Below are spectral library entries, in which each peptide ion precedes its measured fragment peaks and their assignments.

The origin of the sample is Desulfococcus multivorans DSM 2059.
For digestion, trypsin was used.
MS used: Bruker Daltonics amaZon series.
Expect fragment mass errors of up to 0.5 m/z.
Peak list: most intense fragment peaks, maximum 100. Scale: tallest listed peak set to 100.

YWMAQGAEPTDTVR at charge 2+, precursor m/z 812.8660
174.93   4%
288.05   4%
321.96   3%
350.13   9% = b2
375.27   5% = y3
401.01   7%
404.21   3%
481.20   7% = b3
490.23   2% = y4
505.01   4%
508.21   3%
524.23   3% = a4
528.21   4%
549.61   3%
552.14   9% = b4
554.21   2%
588.41   2%
638.28   4% = y12++
663.29   3% = b5-NH3
678.15   2%
680.31   24% = b5
682.02   4%
686.01   2%
688.35   79% = y6
712.61   3%
713.22   3%
715.01   2%
718.22   2%
721.26   7%
732.41   4%
737.40   13% = b6
763.81   3%
773.01   4%
790.26   17% = b7-H2O
792.69   8%
796.61   4%
799.48   17% = y7-H2O
803.30   100%
808.38   23% = b7
817.48   17% = y7
849.08   2%
851.02   2%
858.26   3%
859.01   3%
888.47   10% = y8
893.41   4%
904.21   2%
917.30   3%
917.61   2%
919.47   5% = b8-H2O
920.37   15% = b8-NH3
937.38   73% = b8
945.39   59% = y9
952.41   5%
1056.41   3%
1073.56   3% = y10
1074.54   4%
1136.41   2%
1144.66   7% = y11
1145.63   9%
1250.73   3%
1275.73   6% = y12
1352.61   2%
1450.69   13% = b13
1589.81   3%
Confidence in the match: very strong

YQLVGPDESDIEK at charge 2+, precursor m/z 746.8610
180.71   3%
200.83   5%
258.00   5%
275.04   4% = b2-NH3
276.03   7% = y2
292.09   22% = b2
313.40   2%
314.07   9%
389.09   3%
399.21   7%
405.20   16% = b3
427.23   10%
439.15   4%
462.21   5%
476.20   10% = a4
482.23   3%
484.81   2%
486.34   3%
496.29   28%
504.29   33% = y4 or b4
555.28   8%
561.32   12% = b5
591.09   3%
599.27   3%
601.30   12% = y11++
608.41   3%
615.61   4%
624.35   14%
646.96   7%
652.59   2%
653.41   2%
655.81   6%
711.33   40%
717.61   3%
720.34   3% = y6
721.41   3%
724.55   3%
729.55   5%
734.81   3%
736.64   3%
737.91   25% = precursor-H2O++
738.38   44%
741.01   4%
765.49   16%
773.33   3% = b7
782.47   15%
824.44   12%
852.44   9%
869.48   3%
902.40   3% = b8
924.61   3%
932.41   28% = y8
938.52   19%
979.56   4%
980.54   4%
983.01   5%
989.45   100% = y9
997.49   20%
1037.22   2%
1054.72   3%
1066.54   16%
1088.56   19% = y10
1105.48   3%
1180.64   5%
1201.59   29% = y11
1217.69   5% = b11
1218.75   4% = b11 iso1
1251.62   3%
1346.67   4% = b12
1347.69   5%
1348.81   3%
Confidence in the match: very strong

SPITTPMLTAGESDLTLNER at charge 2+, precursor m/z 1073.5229
294.10   3%
304.19   7% = y2
381.12   2% = b4-H2O
418.16   24% = y3
446.25   3%
464.18   3%
465.34   3%
466.21   3%
482.25   15% = b5-H2O
500.32   7% = b5
531.27   20% = y4
632.35   32% = y5
692.26   3%
745.43   14% = y6
805.43   3%
823.32   2%
824.41   16%
842.41   7% = y7-H2O
860.52   14% = y7
874.94   4%
875.29   9%
907.43   3%
908.43   3%
916.75   2%
925.21   17% = y17++
943.53   2%
944.55   2%
947.53   23% = y8
979.40   5%
981.47   3% = y18++
982.06   9%
995.55   13% = b10-H2O
998.58   3%
1013.57   18% = b10
1043.04   6%
1043.56   7%
1047.66   4%
1052.58   3% = b11-H2O
1055.58   43%
1058.49   3% = y9-H2O
1059.47   3%
1062.93   4%
1063.79   3%
1065.49   52% = precursor-NH3++
1076.59   11% = y9
1101.81   3%
1115.64   2% = y10-H2O
1133.65   100% = y10
1163.57   3%
1181.72   11% = b12-H2O
1188.60   2%
1192.21   3%
1199.67   24% = b12
1204.66   49% = y11
1237.59   10%
1269.61   3% = b13-NH3
1279.80   2%
1286.74   2% = b13
1288.71   3% = y12-NH3
1305.74   26% = y12
1318.61   2%
1401.69   14% = b14
1418.71   13% = y13
1496.69   9% = b15-H2O
1514.77   9% = b15
1517.83   2%
1598.76   3% = b16-NH3
1616.89   3%
1617.75   2%
1646.89   51% = y15
1712.07   3%
1729.89   15% = y16-H2O
1748.90   3%
1749.93   3%
1752.81   3%
1973.14   2%
1974.03   3%
Confidence in the match: very strong

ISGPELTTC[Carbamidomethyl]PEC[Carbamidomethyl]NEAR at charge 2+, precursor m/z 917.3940
466.17   5% = b5-H2O
467.24   3%
484.27   4% = b5
489.16   3% = y4
507.23   4%
551.21   3%
579.32   3% = b6-H2O
597.37   9% = b6
598.34   5%
649.26   5% = y5
680.43   7% = b7-H2O
681.42   5%
698.37   3% = b7
699.31   2%
763.40   4%
764.65   3%
781.48   10% = b8-H2O
782.47   7%
788.81   4% = y13++
789.43   6%
789.87   3%
790.61   3%
799.46   7% = b8
809.03   3%
809.97   3%
817.35   90% = y14++
850.57   4%
856.81   3%
860.91   4% = y15++
861.29   3%
873.42   3%
875.38   84% = y7
894.27   3%
894.73   3%
898.64   3%
900.13   12%
908.52   100% = precursor-H2O++
941.49   9% = b9-H2O
942.51   6% = b9-H2O iso1
943.51   4%
959.41   36% = b9
1018.41   6% = y8-NH3
1019.47   3% = y8-NH3 iso1
1035.41   63% = y8
1136.50   11% = y9
1137.47   9% = y9 iso1
1138.49   6%
1185.57   3% = b11
1186.54   3%
1237.52   31% = y10
1250.64   2%
1350.62   6% = y11
1351.52   4% = y11 iso1
1352.55   4%
1589.46   4%
Confidence in the match: very strong

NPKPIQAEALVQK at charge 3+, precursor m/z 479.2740
128.99   5%
130.03   3%
147.07   5% = y1
219.00   5%
257.16   3% = y2-H2O
275.11   4% = y2
317.13   35%
322.60   4%
331.14   52%
339.70   85% = b6++
344.24   12% = y6++
352.65   12%
366.11   4%
366.67   17% = b7-NH3++ or b7-H2O++
374.24   27% = y3
375.22   55% = b7++
379.77   30% = y7++
406.12   2%
425.68   5%
426.21   5%
431.22   17% = b8-NH3++ or b8-H2O++
431.79   5%
434.85   3%
435.73   3%
439.75   63% = b8++
441.50   16% = y12+++
443.72   4% = y8++
451.28   4%
454.05   3%
459.71   5%
466.27   3%
466.77   13%
468.08   7%
468.80   4%
469.25   3%
470.33   2%
472.70   4%
473.66   100% = precursor-H2O+++
475.20   74% = b9++
481.78   3%
486.26   31%
488.17   28%
513.25   2%
517.32   17%
523.26   11% = b10-NH3++ or b10-H2O++
530.82   3%
531.77   54% = b10++
539.21   3%
543.98   3%
544.32   3%
549.27   2%
550.25   12% = b5
552.74   13%
558.34   46% = y5
572.81   2%
581.12   24% = b11++
607.67   14%
608.39   8%
612.86   9% = y11++
616.84   12%
645.32   34%
645.78   40% = b12++
652.81   3%
653.43   3%
661.35   3%
661.88   3%
678.36   19% = b6
687.43   33% = y6
749.41   3% = b7
758.43   66% = y7
949.39   2% = b9
Confidence in the match: very strong